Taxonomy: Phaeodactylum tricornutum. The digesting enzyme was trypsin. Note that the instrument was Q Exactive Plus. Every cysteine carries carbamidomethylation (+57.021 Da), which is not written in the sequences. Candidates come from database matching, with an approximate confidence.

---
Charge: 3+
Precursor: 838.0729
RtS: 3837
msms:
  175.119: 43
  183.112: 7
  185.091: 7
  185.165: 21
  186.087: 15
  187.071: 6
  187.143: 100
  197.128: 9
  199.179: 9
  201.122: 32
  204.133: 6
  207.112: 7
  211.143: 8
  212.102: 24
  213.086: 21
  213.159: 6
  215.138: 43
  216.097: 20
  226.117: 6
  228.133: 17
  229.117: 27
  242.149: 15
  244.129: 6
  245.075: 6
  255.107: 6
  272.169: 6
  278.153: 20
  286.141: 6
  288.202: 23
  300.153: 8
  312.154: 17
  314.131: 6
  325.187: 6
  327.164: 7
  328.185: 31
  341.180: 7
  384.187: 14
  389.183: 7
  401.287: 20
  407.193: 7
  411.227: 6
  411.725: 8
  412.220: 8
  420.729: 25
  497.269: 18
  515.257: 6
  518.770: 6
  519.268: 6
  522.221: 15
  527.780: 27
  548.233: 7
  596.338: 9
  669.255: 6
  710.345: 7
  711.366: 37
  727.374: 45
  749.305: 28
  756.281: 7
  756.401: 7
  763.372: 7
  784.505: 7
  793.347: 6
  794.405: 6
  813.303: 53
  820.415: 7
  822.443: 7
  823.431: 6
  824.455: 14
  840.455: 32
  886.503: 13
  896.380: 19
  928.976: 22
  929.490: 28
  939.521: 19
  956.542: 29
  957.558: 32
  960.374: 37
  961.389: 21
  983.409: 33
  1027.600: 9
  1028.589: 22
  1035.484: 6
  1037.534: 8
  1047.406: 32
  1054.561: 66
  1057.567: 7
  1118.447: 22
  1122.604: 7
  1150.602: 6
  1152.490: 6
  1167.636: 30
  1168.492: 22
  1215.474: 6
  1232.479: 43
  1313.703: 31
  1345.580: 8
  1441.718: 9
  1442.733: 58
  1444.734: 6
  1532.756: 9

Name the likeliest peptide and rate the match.
NTKPSAQLVDLINASFGSM[+15.9949]DEMK [firm]

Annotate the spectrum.
ion	m/z
b2	216.097
y2	278.153
b3-NH3	327.164
int. LVD	328.185
int. PSAQ	384.187
y3-H2O	389.183
y3	407.193
b8-H2O++	411.725
b8-NH3++	412.220
b8++	420.729
int. PSAQL	497.269
b10-H2O++	518.770
b10-NH3++	519.268
y4	522.221
b10++	527.780
int. PSAQLV	596.338
y5	669.255
b7-NH3	710.345
b7	727.374
y6	756.281
y7	813.303
b8-H2O	822.443
b8-NH3	823.431
b8	840.455
y8-CH4SO	896.380
b9	939.521
y8	960.374
y9-CH4SO	983.409
b10-NH3	1037.534
y9	1047.406
b10	1054.561
y10	1118.447
b11-NH3	1150.602
b11	1167.636
y11-CH4SO	1168.492
y11-NH3	1215.474
y11	1232.479
y12	1345.580

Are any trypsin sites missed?
No site was missed.

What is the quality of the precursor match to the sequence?
theoretical_mz=838.0735; error=-0.7 ppm.

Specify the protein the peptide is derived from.
Superoxide dismutase (PTTT1_LOCUS13902, A0A8J9S3M0), residues 89 to 111.